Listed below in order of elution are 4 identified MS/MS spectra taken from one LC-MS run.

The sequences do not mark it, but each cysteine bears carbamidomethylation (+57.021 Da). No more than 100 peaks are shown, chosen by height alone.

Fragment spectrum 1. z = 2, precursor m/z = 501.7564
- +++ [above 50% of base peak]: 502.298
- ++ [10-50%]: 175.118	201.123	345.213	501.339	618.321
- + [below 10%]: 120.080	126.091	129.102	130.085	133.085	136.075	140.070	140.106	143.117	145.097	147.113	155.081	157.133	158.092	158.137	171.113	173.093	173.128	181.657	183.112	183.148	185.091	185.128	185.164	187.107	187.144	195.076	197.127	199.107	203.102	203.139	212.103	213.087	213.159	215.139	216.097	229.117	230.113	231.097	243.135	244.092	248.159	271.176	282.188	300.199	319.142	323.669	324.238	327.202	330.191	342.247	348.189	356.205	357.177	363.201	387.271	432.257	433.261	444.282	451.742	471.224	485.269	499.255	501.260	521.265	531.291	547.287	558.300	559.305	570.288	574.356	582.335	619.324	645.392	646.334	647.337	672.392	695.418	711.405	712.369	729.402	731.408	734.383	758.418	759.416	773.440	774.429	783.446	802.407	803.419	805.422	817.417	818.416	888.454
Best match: NELPGM[Oxidation]VAR
Estimated confidence: 0.90
Other candidates: -
Theoretical neutral mass: 1001.4964 Da
Mass error: +1.8 ppm
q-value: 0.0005
Observed mass: 1001.498 Da
What each peak is:
mz,ion
175.12,y1
646.33,y6
323.67,y6²⁺
759.42,y7
888.45,y8
244.09,b2
357.18,b3
158.09,y1-NH3
582.34,y6-CH4SO
695.42,y7-CH4SO
216.10,a2
647.34,y6 isotope

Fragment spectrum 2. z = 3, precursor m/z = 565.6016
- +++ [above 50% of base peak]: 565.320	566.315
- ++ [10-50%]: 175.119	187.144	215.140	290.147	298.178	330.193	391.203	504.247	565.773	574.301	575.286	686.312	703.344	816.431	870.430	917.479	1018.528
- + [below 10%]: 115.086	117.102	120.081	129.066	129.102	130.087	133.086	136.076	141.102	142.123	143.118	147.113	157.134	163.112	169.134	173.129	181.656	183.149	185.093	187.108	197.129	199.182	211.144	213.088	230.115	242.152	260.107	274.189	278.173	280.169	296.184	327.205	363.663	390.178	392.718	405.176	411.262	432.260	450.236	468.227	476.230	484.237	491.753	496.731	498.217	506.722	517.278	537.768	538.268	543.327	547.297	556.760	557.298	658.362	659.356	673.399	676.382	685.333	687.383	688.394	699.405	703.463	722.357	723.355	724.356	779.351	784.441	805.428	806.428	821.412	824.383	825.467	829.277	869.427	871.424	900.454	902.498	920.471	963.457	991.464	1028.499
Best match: ETSTEFDTPIGAAAER
Estimated confidence: 0.90
Other candidates: -
Theoretical neutral mass: 1693.7795 Da
Mass error: +2.0 ppm
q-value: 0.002
Observed mass: 1693.783 Da
What each peak is:
mz,ion
175.12,y1
517.28,y5
574.30,y6
687.38,y7
784.44,y8
392.72,y8²⁺
491.75,y10-H2O²⁺
213.09,b2-H2O
120.08,imm. F
Probably co-isolated: LTTLQAVDDR/2 at m/z 566.30, with b2 215.14, y2 290.15, y3 405.18, y4 504.25, y5 575.29, y6 703.34, y7 816.43, y8 917.48, y9 1018.53

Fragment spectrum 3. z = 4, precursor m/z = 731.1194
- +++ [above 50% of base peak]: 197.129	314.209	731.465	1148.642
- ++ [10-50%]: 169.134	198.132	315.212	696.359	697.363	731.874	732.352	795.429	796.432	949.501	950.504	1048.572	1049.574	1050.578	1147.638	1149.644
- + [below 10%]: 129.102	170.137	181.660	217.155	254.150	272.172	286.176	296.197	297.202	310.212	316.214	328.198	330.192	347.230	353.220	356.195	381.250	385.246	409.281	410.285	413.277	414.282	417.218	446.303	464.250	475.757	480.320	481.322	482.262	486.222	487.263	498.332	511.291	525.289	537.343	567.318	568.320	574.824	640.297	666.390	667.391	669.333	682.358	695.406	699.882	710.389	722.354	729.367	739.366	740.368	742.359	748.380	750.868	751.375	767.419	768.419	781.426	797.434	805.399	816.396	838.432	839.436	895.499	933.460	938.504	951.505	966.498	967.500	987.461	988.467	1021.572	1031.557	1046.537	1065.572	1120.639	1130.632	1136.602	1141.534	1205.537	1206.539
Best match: GAGGLPSAAIGGGVAVGEPVVAM[Oxidation]GNSGGQGGTPR
Estimated confidence: 0.90
Other candidates: -
Theoretical neutral mass: 2920.4461 Da
Mass error: +0.8 ppm
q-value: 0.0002
Observed mass: 2920.448 Da
What each peak is:
mz,ion
272.17,y2
487.26,y5
729.37,y8
816.40,y9
987.46,y11
1205.54,y13
750.87,y16²⁺
356.20,b5
682.36,b9
795.43,b10
966.50,b13
1065.57,b14
1136.60,b15
1141.53,y13-CH4SO
742.36,y16-NH3²⁺
328.20,a5
938.50,a13
751.38,y16²⁺ isotope
967.50,b13 isotope
988.47,y11 isotope
1206.54,y13 isotope
Probably co-isolated: VPIVAGEEPGVVPVV/2 at m/z 730.92, with b2 197.13, y2 217.16, b3 310.21, y3 314.21, b4 409.28, y4 413.28, b5 480.32, b6 537.34, b10 949.50, b11 1048.57, b12 1147.64

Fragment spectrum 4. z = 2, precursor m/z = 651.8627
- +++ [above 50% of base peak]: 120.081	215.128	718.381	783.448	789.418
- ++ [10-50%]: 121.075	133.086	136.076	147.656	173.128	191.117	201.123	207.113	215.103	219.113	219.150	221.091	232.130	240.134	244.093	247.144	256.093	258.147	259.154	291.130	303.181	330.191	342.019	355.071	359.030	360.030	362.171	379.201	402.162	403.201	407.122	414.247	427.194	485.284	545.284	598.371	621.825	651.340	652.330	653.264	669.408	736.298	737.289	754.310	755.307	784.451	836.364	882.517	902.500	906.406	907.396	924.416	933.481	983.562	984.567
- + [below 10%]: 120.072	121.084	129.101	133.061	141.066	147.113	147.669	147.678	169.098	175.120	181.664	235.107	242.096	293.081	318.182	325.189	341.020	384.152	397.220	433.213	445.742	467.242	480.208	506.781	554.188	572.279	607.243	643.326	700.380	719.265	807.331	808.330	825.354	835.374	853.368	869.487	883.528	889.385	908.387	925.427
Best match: YGVTVNAIAPAAR
Estimated confidence: 0.99
Other candidates: -
Theoretical neutral mass: 1301.7092 Da
Mass error: +1.3 ppm
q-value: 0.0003
Observed mass: 1301.711 Da
What each peak is:
mz,ion
175.12,y1
414.25,y4
485.28,y5
598.37,y6
669.41,y7
783.45,y8
882.52,y9
983.56,y10
221.09,b2
397.22,y4-NH3
403.20,b4-H2O
136.08,imm. Y
784.45,y8 isotope
883.53,y9 isotope
984.57,y10 isotope

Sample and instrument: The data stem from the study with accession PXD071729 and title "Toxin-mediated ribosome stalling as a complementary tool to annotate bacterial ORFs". Sample: Mycobacterium tuberculosis H37Rv. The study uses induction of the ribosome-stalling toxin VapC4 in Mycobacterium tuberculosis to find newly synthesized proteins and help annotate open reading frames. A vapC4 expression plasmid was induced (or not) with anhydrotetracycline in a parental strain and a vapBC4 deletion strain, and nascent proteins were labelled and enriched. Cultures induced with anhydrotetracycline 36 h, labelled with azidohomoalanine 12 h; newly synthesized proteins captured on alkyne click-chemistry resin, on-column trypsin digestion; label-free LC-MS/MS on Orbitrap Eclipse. Proteins were digested with trypsin. Instrument used: Orbitrap Eclipse.